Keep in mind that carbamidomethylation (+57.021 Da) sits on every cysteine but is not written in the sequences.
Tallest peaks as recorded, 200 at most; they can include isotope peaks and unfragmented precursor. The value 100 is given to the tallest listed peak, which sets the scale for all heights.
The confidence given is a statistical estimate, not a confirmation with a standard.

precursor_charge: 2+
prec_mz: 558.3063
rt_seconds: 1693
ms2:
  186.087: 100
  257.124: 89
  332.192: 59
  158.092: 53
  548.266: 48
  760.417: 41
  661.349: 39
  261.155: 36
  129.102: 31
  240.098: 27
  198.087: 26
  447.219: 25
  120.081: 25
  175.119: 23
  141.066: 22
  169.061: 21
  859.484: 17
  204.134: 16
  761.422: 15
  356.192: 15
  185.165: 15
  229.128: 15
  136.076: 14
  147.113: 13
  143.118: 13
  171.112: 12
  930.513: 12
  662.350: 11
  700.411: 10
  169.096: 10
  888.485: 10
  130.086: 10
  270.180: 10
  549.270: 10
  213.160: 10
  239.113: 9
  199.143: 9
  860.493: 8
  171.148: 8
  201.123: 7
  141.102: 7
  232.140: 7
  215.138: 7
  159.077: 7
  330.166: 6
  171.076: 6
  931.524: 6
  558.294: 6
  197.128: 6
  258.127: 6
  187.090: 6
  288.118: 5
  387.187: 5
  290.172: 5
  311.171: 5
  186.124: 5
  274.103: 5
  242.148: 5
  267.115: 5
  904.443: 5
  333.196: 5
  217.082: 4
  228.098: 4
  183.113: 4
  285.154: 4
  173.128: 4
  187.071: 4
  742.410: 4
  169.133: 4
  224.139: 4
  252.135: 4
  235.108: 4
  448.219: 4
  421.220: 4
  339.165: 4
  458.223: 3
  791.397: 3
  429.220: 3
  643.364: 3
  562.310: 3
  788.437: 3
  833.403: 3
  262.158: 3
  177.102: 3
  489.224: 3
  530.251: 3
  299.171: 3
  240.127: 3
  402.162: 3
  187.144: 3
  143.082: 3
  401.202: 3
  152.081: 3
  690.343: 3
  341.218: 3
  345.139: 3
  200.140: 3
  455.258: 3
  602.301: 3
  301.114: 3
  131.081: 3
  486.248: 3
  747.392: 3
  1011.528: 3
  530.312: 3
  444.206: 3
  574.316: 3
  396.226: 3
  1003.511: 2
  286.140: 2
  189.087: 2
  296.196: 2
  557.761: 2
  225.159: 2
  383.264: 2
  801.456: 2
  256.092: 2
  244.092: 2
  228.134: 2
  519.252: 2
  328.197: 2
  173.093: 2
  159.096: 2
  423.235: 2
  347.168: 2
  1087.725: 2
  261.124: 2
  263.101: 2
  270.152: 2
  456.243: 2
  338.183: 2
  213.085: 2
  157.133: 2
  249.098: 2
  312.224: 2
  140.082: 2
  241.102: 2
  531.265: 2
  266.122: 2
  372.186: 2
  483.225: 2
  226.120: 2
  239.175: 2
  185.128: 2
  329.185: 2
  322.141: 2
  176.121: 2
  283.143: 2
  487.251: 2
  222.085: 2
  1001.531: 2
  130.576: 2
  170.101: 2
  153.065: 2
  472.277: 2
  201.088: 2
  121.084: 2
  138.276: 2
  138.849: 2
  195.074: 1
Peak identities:
- 147.113: y1 +K
- 204.134: y2 +G
- 261.155: y3 +G
- 332.192: y4 +A
- 447.219: y5 +D
- 548.266: y6 +T
- 661.349: y7 +I
- 760.417: y8 +V
- 859.484: y9 +V
- 186.087: b2 +NA
- 257.124: b3 +A
- 356.192: b4 +V
- 455.258: b5 +V
- 129.102: y1-H2O
- 130.086: y1-NH3
- 186.124: y2-H2O
- 530.251: y6-H2O
- 266.122: y6-NH3++
- 742.410: y8-H2O
- 169.061: b2-NH3
- 239.113: b3-H2O
- 240.098: b3-NH3
- 338.183: b4-H2O
- 339.165: b4-NH3
- 158.092: a2
- 229.128: a3
- 328.197: a4
- 143.082: internal AA
- 143.118: internal AV-CO
- 159.077: internal DA-CO
- 171.112: internal AV
- 171.148: internal VV-CO
- 185.165: internal VI-CO
- 187.071: internal DA
- 187.144: internal IT-CO
- 189.087: internal TD-CO
- 197.128: internal IT-H2O
- 199.143: internal VV
- 213.160: internal VI
- 215.138: internal IT
- 217.082: internal TD
- 242.148: internal AAV
- 244.092: internal DAG
- 270.180: internal AVV
- 288.118: internal TDA
- 301.114: internal DAGG
- 330.166: internal ITD
- 341.218: internal AAVV
- 345.139: internal TDAG
- 383.264: internal AVVI
- 401.202: internal ITDA
- 159.096: a2 isotope
- 187.090: b2 isotope
- 241.102: b3-NH3 isotope
- 258.127: b3 isotope
- 262.158: y3 isotope
- 333.196: y4 isotope
- 448.219: y5 isotope
- 549.270: y6 isotope
- 662.350: y7 isotope
- 761.422: y8 isotope
- 860.493: y9 isotope
Sequence: NAAVVITDAGGK
Estimated confidence: confident, 99%
Modified residues: none
Theoretical neutral mass: 1114.5982 Da
Mass error: -0.2 ppm
Explained intensity: 69%
Bonds covered: 10 of 11
Organism: Proteus mirabilis
Another precursor seems to contribute: LDSTGIQQVR (2+, m/z 558.80): y1 175.119, y6 700.411, y7 801.456, y8 888.485, y9 1003.511

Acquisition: The study's record names Candida albicans and Proteus mirabilis HI4320. Sample conditions: strain: HI4320; medium: KBM cell culture medium; treatment: none (unconditioned medium); time: 5 h. Protein cleavage by trypsin. The experiment used Q Exactive HF as its mass spectrometer.